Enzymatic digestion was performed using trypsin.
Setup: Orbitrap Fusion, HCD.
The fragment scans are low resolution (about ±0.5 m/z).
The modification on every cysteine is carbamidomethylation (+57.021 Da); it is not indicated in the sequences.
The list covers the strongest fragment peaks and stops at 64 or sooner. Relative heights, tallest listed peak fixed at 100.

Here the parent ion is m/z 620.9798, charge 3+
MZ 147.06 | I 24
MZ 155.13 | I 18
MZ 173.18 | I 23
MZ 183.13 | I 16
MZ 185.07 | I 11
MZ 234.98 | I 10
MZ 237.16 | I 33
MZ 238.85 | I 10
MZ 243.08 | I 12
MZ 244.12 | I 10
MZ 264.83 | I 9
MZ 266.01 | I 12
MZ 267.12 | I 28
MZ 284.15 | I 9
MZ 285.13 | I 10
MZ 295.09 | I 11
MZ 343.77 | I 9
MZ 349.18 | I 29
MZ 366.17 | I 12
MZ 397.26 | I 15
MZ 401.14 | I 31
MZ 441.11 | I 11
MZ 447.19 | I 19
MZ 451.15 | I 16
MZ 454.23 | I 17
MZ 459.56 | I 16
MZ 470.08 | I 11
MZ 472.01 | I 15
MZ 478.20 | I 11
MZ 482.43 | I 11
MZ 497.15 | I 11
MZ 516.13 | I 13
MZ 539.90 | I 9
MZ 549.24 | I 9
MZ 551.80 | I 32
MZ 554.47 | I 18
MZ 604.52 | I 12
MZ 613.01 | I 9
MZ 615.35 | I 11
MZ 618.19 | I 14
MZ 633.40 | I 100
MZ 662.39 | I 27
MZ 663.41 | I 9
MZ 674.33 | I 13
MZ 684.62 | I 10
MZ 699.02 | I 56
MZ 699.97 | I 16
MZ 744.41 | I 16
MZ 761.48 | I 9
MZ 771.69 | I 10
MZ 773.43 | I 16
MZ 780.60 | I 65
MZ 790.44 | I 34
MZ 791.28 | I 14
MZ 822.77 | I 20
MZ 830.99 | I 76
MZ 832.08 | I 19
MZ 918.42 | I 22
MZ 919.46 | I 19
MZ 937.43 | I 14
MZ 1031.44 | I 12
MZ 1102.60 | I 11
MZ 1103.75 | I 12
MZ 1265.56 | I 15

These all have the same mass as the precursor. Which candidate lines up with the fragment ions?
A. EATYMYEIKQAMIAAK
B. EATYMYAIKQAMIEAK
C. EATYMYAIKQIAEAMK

C, that is, EATYMYAIKQIAEAMK. Count the b and y ions that match: 11 for A, 15 for B and 17 for C.

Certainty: 99%
Ion assignments: {"y1": 147.06, "y3": 349.18, "y4": 478.20, "y5": 549.24, "y6": 662.39, "y7": 790.44, "y8": 918.42, "y9": 1031.44, "y10": 1102.60, "y10 2+": 551.80, "y11": 1265.56, "y11 2+": 633.40, "y12 2+": 699.02, "y13 2+": 780.60, "y14 2+": 830.99, "y7-NH3": 773.43, "b2-H2O": 183.13, "b3-H2O": 284.15, "b4-H2O": 447.19, "a2": 173.18, "y6 M+1": 663.41, "y7 M+1": 791.28}